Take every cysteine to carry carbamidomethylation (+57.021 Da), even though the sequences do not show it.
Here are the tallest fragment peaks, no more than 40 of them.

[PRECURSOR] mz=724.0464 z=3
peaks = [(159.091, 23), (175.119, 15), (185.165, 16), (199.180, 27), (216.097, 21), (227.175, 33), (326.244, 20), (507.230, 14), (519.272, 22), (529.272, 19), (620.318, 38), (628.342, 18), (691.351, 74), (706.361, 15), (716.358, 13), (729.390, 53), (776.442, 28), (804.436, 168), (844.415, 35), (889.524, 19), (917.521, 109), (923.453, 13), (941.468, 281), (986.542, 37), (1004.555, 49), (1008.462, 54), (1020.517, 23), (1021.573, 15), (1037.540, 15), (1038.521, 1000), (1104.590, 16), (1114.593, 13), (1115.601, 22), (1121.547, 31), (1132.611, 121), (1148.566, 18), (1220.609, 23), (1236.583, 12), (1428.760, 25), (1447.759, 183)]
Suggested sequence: GGGPTHLAILSQPPDTVN(-17.03)GSLR (confidence 70%); something unlisted (confidence 30%)
Measured neutral mass: 2169.117 Da
Peak assignments: y10 at 1038.521, y9 at 941.468, b9 at 804.436, b12 at 1132.611, b10 at 917.521, b8 at 691.351, y7 at 729.390, b11 at 1004.555, b7 at 620.318, b11-H2O at 986.542, y8 at 844.415, internal IL at 227.175, a9 at 776.442, internal IL-CO at 199.180, y10-H2O at 1020.517, internal SQ at 216.097, y5 at 529.272, a10 at 889.524, y6 at 628.342, y11-H2O at 1148.566, y1 at 175.119, b6 at 507.230, y9-H2O at 923.453, b12-H2O at 1114.593, y12-NH3 at 1236.583

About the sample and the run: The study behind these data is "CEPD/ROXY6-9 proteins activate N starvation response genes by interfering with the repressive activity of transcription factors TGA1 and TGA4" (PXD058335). In terms of species, the sample is from Arabidopsis thaliana. The sample: strain: Col-0; material: root; treatment: biotin 150 µM, 1 h; extract: streptavidin pull-down of biotinylated proteins. The digesting enzyme was trypsin. Which instrument? Q Exactive HF. Processing: isotope clusters collapsed and converted to charge 1; other peaks left as measured.